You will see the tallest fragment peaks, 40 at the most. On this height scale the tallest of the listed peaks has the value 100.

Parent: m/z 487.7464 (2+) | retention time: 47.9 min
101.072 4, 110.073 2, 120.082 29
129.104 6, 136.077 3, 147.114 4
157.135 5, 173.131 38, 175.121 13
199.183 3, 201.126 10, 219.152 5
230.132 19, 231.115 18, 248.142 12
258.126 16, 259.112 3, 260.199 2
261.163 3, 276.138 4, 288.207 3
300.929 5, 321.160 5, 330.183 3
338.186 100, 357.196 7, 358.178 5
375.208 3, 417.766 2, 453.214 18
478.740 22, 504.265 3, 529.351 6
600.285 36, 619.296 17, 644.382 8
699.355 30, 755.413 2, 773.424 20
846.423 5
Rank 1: QFVFDYR
Certainty: near certain
Modifications: none | Formula: C47H63N11O12 | Calculated monoisotopic mass: 973.4658 Da | Precursor error: +12.8 ppm | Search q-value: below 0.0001 | Residues whose order the peaks leave open: none
Interpreted peaks: 101.072 [a1+], 120.082 [imm. F], 136.077 [imm. Y], 175.121 [y1+], 248.142 [a2+], 258.126 [b2-H2O+], 259.112 [b2-NH3+], 276.138 [b2+], 321.160 [y2-NH3+], 338.186 [y2+], 357.196 [b3-H2O+], 358.178 [b3-NH3+], 375.208 [b3+], 453.214 [y3+], 478.740 [p-H2O++], 504.265 [b4-H2O+], 600.285 [y4+], 619.296 [b5-H2O+], 699.355 [y5+], 846.423 [y6+]

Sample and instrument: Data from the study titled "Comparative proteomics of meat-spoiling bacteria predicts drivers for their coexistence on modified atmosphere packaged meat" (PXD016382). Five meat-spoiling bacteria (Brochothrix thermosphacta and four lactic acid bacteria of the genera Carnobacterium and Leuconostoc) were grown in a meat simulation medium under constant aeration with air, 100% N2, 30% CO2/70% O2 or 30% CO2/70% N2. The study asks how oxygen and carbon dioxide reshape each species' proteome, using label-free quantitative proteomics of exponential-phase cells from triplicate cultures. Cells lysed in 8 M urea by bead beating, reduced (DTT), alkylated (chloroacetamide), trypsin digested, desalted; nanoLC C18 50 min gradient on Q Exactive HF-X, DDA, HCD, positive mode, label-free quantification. Sample conditions: material: bacterial cells; medium: meat simulation medium; time: exponential growth phase. Enzymatic digestion was performed using trypsin. Instrument: Q Exactive HF-X (fragmentation by HCD).